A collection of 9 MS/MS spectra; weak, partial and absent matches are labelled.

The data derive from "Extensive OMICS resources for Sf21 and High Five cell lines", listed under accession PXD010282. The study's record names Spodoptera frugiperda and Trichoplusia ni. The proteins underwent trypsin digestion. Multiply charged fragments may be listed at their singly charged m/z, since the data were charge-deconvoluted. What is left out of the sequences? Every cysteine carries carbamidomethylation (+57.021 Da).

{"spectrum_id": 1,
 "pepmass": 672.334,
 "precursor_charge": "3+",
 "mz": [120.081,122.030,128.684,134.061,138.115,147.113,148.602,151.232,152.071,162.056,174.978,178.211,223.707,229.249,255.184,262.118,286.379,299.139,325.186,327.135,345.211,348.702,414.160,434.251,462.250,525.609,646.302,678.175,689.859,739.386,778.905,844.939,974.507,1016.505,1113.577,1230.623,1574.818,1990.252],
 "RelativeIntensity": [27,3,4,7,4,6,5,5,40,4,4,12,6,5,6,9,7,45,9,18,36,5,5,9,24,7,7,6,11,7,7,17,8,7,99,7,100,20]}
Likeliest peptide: no confident match

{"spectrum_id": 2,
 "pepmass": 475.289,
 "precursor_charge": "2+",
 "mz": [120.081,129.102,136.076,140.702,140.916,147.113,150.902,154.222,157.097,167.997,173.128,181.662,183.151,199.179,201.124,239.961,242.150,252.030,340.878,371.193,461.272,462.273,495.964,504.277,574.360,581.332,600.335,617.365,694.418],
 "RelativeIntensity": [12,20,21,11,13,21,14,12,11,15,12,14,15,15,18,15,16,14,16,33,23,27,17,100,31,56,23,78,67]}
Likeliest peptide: no confident match

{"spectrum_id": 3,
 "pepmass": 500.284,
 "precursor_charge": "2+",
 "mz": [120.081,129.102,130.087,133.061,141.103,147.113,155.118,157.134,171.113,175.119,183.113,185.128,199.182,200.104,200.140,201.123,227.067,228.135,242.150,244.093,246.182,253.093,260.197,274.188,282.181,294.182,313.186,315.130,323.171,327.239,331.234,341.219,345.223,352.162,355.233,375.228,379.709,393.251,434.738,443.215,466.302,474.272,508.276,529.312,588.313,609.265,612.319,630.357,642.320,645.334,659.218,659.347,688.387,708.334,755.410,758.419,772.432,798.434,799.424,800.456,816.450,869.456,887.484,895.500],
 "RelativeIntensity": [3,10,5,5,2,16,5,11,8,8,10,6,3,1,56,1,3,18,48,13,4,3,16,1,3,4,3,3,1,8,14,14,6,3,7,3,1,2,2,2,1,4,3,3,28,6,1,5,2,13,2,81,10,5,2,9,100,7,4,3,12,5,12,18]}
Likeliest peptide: NLLANEAVR
Estimated confidence: 0.98
Also possible: nothing close
Elemental formula: C42H74N14O14
Protein: Vacuolar protein sorting-associated protein 45 (LOC113495991, A0A7E5VR75)
Residues: 376-384
Fragment ions: internal LA-CO = 157.134; internal AV = 171.113; y1 = 175.119; internal LA = 185.128; a2 = 200.140; b2 = 228.135; internal NE = 244.093; y2 = 274.188; internal ANE = 315.130; b3 = 341.219; y3 = 345.223; y4 = 474.272; y5 = 588.313; y6-NH3 = 642.320; y6 = 659.347; y7-NH3 = 755.410; y7 = 772.432

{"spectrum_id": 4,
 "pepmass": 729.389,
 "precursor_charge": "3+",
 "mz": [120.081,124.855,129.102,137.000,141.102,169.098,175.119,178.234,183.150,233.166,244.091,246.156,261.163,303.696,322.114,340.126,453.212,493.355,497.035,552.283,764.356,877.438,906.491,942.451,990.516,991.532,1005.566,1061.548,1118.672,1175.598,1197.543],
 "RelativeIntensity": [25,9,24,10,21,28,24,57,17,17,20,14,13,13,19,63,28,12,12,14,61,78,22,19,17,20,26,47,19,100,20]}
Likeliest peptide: no confident match

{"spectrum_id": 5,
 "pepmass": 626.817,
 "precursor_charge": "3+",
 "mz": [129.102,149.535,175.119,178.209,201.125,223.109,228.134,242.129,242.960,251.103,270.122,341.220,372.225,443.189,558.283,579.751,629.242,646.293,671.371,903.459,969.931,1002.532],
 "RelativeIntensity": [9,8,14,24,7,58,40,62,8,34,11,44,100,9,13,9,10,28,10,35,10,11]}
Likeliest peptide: no peptide assigned

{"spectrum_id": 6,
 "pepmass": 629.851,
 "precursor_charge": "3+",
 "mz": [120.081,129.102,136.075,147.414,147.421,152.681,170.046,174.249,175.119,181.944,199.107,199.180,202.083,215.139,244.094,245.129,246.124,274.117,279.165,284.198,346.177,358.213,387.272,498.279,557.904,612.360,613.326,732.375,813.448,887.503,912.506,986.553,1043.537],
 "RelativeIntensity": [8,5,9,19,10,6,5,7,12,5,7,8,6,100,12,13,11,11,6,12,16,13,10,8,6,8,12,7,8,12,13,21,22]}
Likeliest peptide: not identified

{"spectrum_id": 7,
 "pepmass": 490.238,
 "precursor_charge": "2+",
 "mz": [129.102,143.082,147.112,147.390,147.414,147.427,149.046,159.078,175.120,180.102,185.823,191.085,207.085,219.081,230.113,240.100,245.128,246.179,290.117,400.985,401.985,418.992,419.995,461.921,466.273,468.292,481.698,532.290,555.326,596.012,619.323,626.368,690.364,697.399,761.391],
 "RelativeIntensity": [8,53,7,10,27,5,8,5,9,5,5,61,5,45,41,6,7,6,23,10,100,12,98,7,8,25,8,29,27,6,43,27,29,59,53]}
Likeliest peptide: SMAASPLM(+15.99)R
Estimated confidence: 0.90
Also possible: nothing close
Elemental formula: C39H70N12O13S2
Fragment ions: y1 = 175.120; a2 = 191.085; b2 = 219.081; internal AAS = 230.113; b3 = 290.117; y4-CH4SO = 468.292; y4 = 532.290; y5-CH4SO = 555.326; y5 = 619.323; y6-CH4SO = 626.368; y6 = 690.364; y7-CH4SO = 697.399; y7 = 761.391

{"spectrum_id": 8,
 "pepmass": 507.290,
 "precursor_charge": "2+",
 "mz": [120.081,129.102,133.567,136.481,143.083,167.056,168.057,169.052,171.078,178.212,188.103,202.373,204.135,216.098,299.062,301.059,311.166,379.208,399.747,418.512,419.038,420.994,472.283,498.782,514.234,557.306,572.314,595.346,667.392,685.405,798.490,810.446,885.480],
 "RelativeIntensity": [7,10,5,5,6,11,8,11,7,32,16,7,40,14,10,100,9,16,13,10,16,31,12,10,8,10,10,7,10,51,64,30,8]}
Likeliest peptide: not identified

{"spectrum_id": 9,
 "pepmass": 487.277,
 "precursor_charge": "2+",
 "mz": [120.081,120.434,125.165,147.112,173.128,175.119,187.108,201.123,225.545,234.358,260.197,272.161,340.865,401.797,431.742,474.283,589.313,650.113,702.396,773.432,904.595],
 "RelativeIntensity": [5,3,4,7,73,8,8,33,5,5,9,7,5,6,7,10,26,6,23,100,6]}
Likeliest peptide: unidentified